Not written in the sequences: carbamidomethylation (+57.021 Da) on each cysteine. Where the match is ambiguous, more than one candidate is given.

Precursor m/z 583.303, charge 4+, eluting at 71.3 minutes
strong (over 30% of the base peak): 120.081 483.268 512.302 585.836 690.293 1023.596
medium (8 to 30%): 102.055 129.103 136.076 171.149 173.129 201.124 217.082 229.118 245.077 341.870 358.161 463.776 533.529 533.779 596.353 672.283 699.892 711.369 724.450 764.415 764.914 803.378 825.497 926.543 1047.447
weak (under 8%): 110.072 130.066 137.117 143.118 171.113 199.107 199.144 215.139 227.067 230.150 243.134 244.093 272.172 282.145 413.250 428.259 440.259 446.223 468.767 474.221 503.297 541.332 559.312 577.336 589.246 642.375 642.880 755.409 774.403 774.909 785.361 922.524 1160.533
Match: DEKTDTLEDLFPTTKIPNPR
Est. probability: 0.99
Also possible: n/a
Molecular formula: C102H164N26O36
Share of listed intensity explained: 81%
From protein: X-ray repair cross-complementing protein 5 (XRCC5, P13010)
Species: Homo sapiens
Precursor neutral mass: 2329.183 Da
Marked peaks: Imm-E (102.06); Imm-F (120.08); int PT-CO (171.11); int PT (199.11); int DL-CO (201.12); int TL (215.14); a2 (217.08); b2-H2O (227.07); int DL (229.12); int KT (230.15); int LE (243.13); b2 (245.08); y2 (272.17); y9 3+ (341.87); int LED (358.16); y7 2+ (413.25); a4 (446.22); y8 2+ (463.78); b4 (474.22); y4 (483.27); y9-H2O 2+ (503.30); y9 2+ (512.30); int PTTKI (541.33); y10 2+ (585.84); b5 (589.25); y5 (596.35); y11 2+ (642.38); y11 2+ iso1 (642.88); b6-H2O (672.28); b6 (690.29); y12 2+ (699.89); y6 (724.45); y13-H2O 2+ (755.41); y13 2+ (764.42); y13 2+ iso1 (764.91); b7-H2O (785.36); b7 (803.38); y7 (825.50); y8 (926.54); y9 (1023.60); b9 (1047.45); b10 (1160.53)

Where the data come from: Sample origin: Homo sapiens. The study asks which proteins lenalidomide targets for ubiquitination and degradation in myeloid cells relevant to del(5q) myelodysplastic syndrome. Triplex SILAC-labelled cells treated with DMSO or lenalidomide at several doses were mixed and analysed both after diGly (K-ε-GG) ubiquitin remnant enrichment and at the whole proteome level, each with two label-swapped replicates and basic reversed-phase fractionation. Experimental condition: extract: whole proteome; method: triplex SILAC (light/medium/heavy), basic reversed-phase fractionation, Q Exactive; silac mix: light DMSO, medium lenalidomide 1 uM, heavy lenalidomide 10 uM; fraction: 08. Cleaved with trypsin. MS/MS fragmentation: HCD.